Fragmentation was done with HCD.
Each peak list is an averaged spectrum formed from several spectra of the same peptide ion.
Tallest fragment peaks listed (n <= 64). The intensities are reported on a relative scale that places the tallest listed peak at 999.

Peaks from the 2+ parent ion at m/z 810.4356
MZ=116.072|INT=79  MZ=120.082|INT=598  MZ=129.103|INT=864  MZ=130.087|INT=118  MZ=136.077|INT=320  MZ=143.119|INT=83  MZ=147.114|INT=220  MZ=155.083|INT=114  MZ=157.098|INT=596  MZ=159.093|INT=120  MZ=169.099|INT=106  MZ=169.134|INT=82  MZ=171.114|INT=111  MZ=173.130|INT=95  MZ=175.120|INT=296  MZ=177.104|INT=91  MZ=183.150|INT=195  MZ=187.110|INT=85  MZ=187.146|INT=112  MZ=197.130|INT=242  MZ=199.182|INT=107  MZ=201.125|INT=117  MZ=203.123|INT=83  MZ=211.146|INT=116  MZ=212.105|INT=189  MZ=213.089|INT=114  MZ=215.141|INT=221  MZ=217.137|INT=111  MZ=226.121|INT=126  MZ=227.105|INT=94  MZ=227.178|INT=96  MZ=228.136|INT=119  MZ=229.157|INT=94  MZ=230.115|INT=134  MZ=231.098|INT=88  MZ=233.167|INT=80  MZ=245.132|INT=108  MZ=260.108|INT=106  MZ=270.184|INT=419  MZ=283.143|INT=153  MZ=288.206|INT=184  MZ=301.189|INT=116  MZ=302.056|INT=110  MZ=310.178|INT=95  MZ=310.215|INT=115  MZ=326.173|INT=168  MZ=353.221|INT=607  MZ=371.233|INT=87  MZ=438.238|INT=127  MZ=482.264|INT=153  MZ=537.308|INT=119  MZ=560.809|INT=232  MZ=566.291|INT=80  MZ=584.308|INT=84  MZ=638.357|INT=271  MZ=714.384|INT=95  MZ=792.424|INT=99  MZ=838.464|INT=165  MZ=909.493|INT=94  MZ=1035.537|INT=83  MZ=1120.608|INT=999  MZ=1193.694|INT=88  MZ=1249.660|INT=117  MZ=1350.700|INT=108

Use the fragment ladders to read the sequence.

From precursor m/z 810.4356 and charge 2+, the neutral mass comes to 1618.857 Da.

For the y series, read from the C-terminus and start from water plus a proton (19.018):
y1 147.114: +128.096 = K
y2 310.178: +163.064 = Y
y3 438.238: +128.060 = Q
y4 537.308: +99.070 = V
y5 638.357: +101.049 = T
y ion 1120.608: +482.251 = a gap, not read here
y ion 1249.660: +129.052 = E
y ion 1350.700: +101.040 = T
End of the y ladder to MH+: 269.16 = a gap, not read here

We read the b series from the N-terminus, starting from a proton (1.007):
b ion 157.098: +156.091 = a gap consistent with R, or G + V
b ion 270.184: +113.086 = L/I
b ion 371.233: +101.049 = T

Partial sequence: <156.091>LTE<482.251>TVQYK. L is written for L/I.

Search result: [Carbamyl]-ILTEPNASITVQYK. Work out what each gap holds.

156.091 = [Carbamyl]-I (calculated 156.090)
482.251 = PNASI (calculated 482.249)
The peptide's calculated mass is 1618.857 Da.

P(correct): 99%
Explained peaks:
  1120.608 y_10
  129.103 a_1
  353.221 b_3-H2O
  157.098 b_1
  270.184 b_2
  136.077 imm(Y)
  638.357 y_5
  197.130 internal LT-H2O
  560.809 y_10²⁺
  215.141 internal LT
  147.114 y_1
  212.105 internal PN
  283.143 internal PNA
  482.264 b_4-H2O
  438.238 y_3
  537.308 y_4
  228.136 internal VQ
  130.087 y_1-NH3
  1249.660 y_11
  201.125 internal SI
  213.089 internal TE-H2O
  187.146 internal LT-CO
  1350.700 y_12
  310.178 y_2
  173.130 internal SI-CO
  227.105 internal EP
  231.098 internal TE
  371.233 b_3
  584.308 internal PNASIT